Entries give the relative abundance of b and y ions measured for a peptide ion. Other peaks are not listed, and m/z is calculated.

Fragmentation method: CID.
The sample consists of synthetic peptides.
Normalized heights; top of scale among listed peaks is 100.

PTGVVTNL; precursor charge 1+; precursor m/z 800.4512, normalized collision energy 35
246.145=5(y(2)) 256.129=9(b(3)) 347.193=5(y(3)) 355.198=56(b(4)) 446.261=9(y(4)) 454.266=100(b(5)) 545.329=2(y(5)) 555.314=57(b(6)) 602.351=8(y(6)) 669.357=91(b(7))
703.398=3(y(7))

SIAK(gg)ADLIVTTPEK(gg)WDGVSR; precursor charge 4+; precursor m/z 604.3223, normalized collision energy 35
201.123=5(b(2)) 262.151=3(y(2)) 267.138=1(y(5)^2) 272.160=4(b(3)) 350.685=1(b(6)^2) 361.219=3(y(3)) 396.532=1(y(9)^3) 407.227=4(b(7)^2) 418.241=14(y(4)) 430.214=2(y(10)^3)
463.769=17(b(8)^2) 481.246=4(y(7)^2) 496.920=12(y(12)^3) 513.303=18(b(9)^2) 514.298=7(b(4)) 533.268=12(y(5)) 534.614=6(y(13)^3) 545.767=3(y(8)^2) 563.827=7(b(10)^2) 572.309=8(y(14)^3)
585.336=58(b(5)) 594.294=40(y(9)^2) 614.351=3(b(11)^2) 628.007=5(b(15)^3) 634.330=4(y(16)^3) 644.818=17(y(10)^2) 662.877=3(b(12)^2) 666.349=7(b(16)^3) 685.357=4(b(17)^3) 695.341=59(y(11)^2)
700.362=5(b(6)) 715.043=7(y(17)^3) 718.379=6(b(18)^3) 719.347=8(y(6)) 727.398=9(b(13)^2) 738.722=100(y(18)^3) 744.876=42(y(12)^2) 747.390=4(b(19)^3) 776.417=4(y(19)^3) 801.418=10(y(13)^2)
813.446=13(b(7)) 848.467=6(b(14)^2) 926.531=11(b(8)) 941.507=4(b(15)^2) 1025.599=2(b(9)) 1027.531=2(b(17)^2)

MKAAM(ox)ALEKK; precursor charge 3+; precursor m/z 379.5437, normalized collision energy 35
130.575=1(b(2)^2) 138.108=5(y(2)^2) 147.113=11(y(1)) 259.171=7(y(4)^2) 260.143=9(b(2)) 275.208=20(y(2)) 294.689=6(y(5)^2) 310.648=8(b(6)^2) 331.180=12(b(3)) 367.190=9(b(7)^2)
368.207=43(y(6)^2) 402.217=1(b(4)) 404.250=20(y(3)) 431.712=19(b(8)^2) 439.244=100(y(8)^2) 495.759=34(b(9)^2) 503.292=43(y(9)^2) 517.334=14(y(4)) 549.252=3(b(5)) 588.372=8(y(5))
620.289=8(b(6)) 733.374=3(b(7)) 862.416=7(b(8))

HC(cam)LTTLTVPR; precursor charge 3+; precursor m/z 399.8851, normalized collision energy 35
236.648=15(y(4)^2) 256.618=12(b(4)^2) 272.172=40(y(2)) 293.190=18(y(5)^2) 298.097=27(b(2)) 343.713=8(y(6)^2) 363.684=35(b(6)^2) 371.240=22(y(3)) 394.237=73(y(7)^2) 411.181=3(b(3))
414.208=42(b(7)^2) 463.742=22(b(8)^2) 472.288=100(y(4)) 512.229=12(b(4)) 585.372=7(y(5)) 613.276=33(b(5)) 686.420=2(y(6)) 726.360=13(b(6))

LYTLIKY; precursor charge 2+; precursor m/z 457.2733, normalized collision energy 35
182.081=44(y(1)) 277.155=37(b(2)) 310.176=18(y(2)) 366.736=12(b(6)^2) 378.202=9(b(3)) 400.731=1(y(6)^2) 423.260=11(y(3)) 491.286=6(b(4)) 536.344=12(y(4)) 604.370=33(b(5))
637.392=100(y(5)) 732.465=66(b(6)) 800.455=9(y(6))

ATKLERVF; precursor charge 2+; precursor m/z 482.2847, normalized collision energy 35
166.086=12(y(1)) 173.092=4(b(2)) 265.155=4(y(2)) 301.187=5(b(3)) 350.211=5(b(6)^2) 396.242=100(y(6)^2) 399.745=29(b(7)^2) 414.271=17(b(4)) 421.256=12(y(3)) 446.766=37(y(7)^2)
543.314=4(b(5)) 550.298=42(y(4)) 663.382=78(y(5)) 699.415=5(b(6)) 791.477=14(y(6)) 798.483=9(b(7))

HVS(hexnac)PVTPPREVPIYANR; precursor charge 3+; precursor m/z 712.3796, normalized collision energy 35
237.135=7(b(2)) 656.362=1(y(11)^2) 804.946=4(y(14)^2) 950.002=100(y(15)^2) 999.536=13(y(16)^2)